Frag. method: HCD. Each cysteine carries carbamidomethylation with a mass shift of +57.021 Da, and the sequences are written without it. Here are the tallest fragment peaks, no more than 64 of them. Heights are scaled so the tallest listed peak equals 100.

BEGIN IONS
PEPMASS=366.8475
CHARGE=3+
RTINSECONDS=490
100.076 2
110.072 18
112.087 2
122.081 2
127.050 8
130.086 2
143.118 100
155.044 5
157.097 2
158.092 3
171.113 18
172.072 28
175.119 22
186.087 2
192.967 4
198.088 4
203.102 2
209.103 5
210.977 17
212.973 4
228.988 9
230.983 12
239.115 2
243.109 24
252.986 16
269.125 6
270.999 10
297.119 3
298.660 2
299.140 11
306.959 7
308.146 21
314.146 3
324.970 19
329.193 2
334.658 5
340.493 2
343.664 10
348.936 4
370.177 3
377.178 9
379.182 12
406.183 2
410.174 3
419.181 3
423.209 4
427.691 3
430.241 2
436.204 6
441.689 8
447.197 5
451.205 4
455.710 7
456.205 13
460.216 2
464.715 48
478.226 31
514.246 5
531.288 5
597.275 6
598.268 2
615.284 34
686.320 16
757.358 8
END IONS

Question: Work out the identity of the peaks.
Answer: 175.119 y(1), 377.178 y(3), 478.226 y(4), 615.284 y(5), 308.146 y(5)^2, 686.320 y(6), 343.664 y(6)^2, 757.358 y(7), 379.182 y(7)^2, 436.204 y(8)^2, 464.715 y(9)^2, 514.246 y(10)^2, 171.113 b(2), 158.092 y(1)-NH3, 460.216 y(4)-H2O, 597.275 y(5)-H2O, 299.140 y(5)-H2O^2, 334.658 y(6)-H2O^2, 370.177 y(7)-H2O^2, 427.691 y(8)-NH3^2, 455.710 y(9)-H2O^2, 456.205 y(9)-NH3^2, 143.118 a(2), 157.097 int(VG), 172.072 int(GN), 186.087 int(NA), 209.103 int(AH), 239.115 int(HT), 243.109 int(GNA), 314.146 int(GNAA), 110.072 imm H, 112.087 imm R-NH3

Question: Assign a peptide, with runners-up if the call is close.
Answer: AVGNAAHTSDR (0.99)

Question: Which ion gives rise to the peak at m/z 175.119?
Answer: The identity of the m/z 175.119 peak is y(1): the last residue (R), charge 1+.

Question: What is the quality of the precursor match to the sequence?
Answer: Referenced to the computed m/z of 366.8477, the error is -0.6 ppm.

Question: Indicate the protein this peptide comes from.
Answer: Breast cancer anti-estrogen resistance protein 1 (BCAR1, P56945), residues 525 to 535.